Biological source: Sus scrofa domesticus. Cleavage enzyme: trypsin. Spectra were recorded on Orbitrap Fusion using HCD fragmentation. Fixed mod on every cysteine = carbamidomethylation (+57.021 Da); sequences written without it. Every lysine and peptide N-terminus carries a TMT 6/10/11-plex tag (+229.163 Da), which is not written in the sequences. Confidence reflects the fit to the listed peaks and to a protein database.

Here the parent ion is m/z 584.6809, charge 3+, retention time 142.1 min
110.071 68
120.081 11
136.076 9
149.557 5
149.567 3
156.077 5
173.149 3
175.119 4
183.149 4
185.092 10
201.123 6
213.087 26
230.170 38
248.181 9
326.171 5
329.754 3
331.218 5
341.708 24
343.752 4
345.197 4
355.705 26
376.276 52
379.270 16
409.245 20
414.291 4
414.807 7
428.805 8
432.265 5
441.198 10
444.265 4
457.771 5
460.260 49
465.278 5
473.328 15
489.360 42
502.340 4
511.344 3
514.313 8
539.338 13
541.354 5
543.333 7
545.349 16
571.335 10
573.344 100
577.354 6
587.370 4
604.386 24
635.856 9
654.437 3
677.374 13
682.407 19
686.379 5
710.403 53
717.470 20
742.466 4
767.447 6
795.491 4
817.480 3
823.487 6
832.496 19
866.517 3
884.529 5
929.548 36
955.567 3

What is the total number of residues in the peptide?
Residues: 11.

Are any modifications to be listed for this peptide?
None.

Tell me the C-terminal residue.
Lysine, K.

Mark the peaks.
376.276 (y1); 489.360 (y2); 604.386 (y3); 717.470 (y4); 832.496 (y5); 929.548 (y6); 465.278 (y6 2+); 331.218 (b1); 460.260 (b2); 573.344 (b3); 710.403 (b4); 355.705 (b4 2+); 823.487 (b5); 432.265 (a2); 545.349 (a3); 682.407 (a4); 795.491 (a5); 185.092 (PD-CO internal); 213.087 (PD internal); 326.171 (IPD internal); 441.198 (PDLD internal); 110.071 (H immonium); 230.170 (tag ion)

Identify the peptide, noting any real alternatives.
TELHIPDLDLK
Estimated confidence: firm

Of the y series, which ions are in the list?
y1, y2, y3, y4, y5 and y6.

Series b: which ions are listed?
b1, b2, b3, b4 and b5.

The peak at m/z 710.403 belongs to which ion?
Ion b4 is the peak at m/z 710.403: the first 4 residues (TELH), charge 1+.

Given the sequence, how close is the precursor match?
Compared with the calculated m/z (584.6818), the error amounts to -1.5 ppm.